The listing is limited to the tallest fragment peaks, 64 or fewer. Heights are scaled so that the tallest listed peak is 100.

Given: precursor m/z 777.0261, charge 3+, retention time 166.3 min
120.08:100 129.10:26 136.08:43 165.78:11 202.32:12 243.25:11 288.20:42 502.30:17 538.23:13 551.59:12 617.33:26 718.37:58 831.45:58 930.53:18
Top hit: EYGMTYNDFFMVLTDVDLR (fairly confident)
Elemental formula: C105H153N23O33S2; Theoretical neutral mass: 2328.0443 Da; Error: +5.2 ppm; Matched intensity: 81%; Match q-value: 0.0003; Organism: Homo sapiens
Labelled peaks: [(120.08, "imm F"), (136.08, "imm Y"), (288.20, "y2"), (502.30, "y4"), (617.33, "y5"), (718.37, "y6"), (831.45, "y7"), (930.53, "y8")]

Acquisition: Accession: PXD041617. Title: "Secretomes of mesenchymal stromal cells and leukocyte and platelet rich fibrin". Biological source: Homo sapiens. Recorded for this sample: material: L-PRF conditioned medium; extract: conditioned medium, 3 kDa ultrafiltration. The digesting enzyme was trypsin. Mass spectrometer: LTQ Orbitrap Elite. Fragmentation method: HCD.